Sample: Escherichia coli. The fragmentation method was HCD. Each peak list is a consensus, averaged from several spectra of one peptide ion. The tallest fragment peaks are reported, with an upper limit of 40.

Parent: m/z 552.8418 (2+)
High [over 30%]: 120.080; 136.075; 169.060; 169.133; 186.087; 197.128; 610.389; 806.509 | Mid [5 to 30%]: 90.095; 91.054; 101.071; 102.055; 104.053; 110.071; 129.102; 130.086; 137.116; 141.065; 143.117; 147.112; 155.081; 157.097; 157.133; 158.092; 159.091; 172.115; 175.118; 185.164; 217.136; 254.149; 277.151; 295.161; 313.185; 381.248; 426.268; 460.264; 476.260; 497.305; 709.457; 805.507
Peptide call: ANLPVLAIQR[+10.0083]
Probability correct: 99%
Modifications: a heavy SILAC label on R10; Elemental formula: C43[13C]6H87N11[15N]4O13; Residues whose order the peaks leave open: A1-N2, Q9-R10
Matched peaks: {"101.071": "imm Q", "158.092": "a(2)+", "169.060": "b(2)-NH3+", "169.133": "PV-CO internal", "186.087": "b(2)+", "197.128": "PV internal", "313.185": "y(2)+", "381.248": "PVLA internal", "426.268": "y(3)+", "497.305": "y(4)+", "610.389": "y(5)+", "709.457": "y(6)+", "806.509": "y(7)+"}